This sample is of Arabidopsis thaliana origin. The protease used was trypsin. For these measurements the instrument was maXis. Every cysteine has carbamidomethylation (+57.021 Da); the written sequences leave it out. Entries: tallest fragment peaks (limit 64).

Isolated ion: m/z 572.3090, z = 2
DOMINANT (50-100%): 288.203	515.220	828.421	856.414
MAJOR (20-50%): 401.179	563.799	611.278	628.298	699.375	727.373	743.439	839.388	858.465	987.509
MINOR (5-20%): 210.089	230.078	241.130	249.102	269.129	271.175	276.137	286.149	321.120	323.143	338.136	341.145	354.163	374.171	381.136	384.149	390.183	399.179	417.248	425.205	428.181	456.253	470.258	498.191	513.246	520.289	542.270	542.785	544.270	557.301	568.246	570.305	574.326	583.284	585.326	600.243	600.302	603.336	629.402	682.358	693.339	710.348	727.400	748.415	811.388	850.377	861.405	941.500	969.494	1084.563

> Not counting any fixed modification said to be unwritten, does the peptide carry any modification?
Modifications to report: none.

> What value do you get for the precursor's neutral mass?
1142.603 Da. Working: subtract the proton mass 1.00728 from the m/z, then multiply by 2.

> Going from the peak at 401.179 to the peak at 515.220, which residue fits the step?
They sit 114.041 apart, and that matches asparagine (N) (residue mass 114.043).

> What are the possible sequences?
- REDNLVEIR 0.99

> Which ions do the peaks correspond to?
y2 +IR 288.203
y3 +E 417.248
y5 +LV 629.402
y6 +N 743.439
y7 +D 858.465
y8 +E 987.509
b2 +RE 286.149
b3 +D 401.179
b4 +N 515.220
b5 +L 628.298
b6 +V 727.373
b7 +E 856.414
b8 +I 969.494
y2-NH3 271.175
b2-NH3 269.129
b3-NH3 384.149
b4-NH3 498.191
b5-NH3 611.278
b6-NH3 710.348
b7-NH3 839.388
a6 699.375
a7 828.421
a8 941.500
precursor-NH3++ 563.799
internal DN 230.078

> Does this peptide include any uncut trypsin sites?
1 found, after R1.

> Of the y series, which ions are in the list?
y2, y3, y5, y6, y7 and y8.